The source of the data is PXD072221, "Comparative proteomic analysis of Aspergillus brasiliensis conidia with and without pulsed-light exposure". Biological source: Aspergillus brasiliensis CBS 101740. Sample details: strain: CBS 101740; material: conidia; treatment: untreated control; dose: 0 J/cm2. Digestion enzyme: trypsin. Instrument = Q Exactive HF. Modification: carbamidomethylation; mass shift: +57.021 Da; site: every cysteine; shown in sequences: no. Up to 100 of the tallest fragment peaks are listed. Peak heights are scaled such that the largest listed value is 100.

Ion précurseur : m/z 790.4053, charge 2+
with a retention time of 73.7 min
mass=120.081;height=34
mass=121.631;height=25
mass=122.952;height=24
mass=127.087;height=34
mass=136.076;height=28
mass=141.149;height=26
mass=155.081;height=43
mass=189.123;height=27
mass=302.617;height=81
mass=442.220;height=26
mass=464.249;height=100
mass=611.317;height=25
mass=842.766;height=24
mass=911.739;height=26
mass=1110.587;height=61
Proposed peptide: GPESVGLDITFPGYK (prob. 90%)
PTMs: none
Molecular formula: C73H110N16O23
Calculated monoisotopic mass: 1578.7930 Da
Precursor mass error: +1.9 ppm
Intensity explained: 56%
Bond coverage: 4 of 14
Protein match: alpha-glucosidase (ASPBRDRAFT_130580, A0A1L9UCF5)
Protein positions: 238-252
Organism: Aspergillus brasiliensis
Precursor neutral mass: 1578.796 Da
Peak annotations:
120.08	immonium F
127.09	a2
136.08	immonium Y
155.08	b2
464.25	y4
611.32	y5
1110.59	y10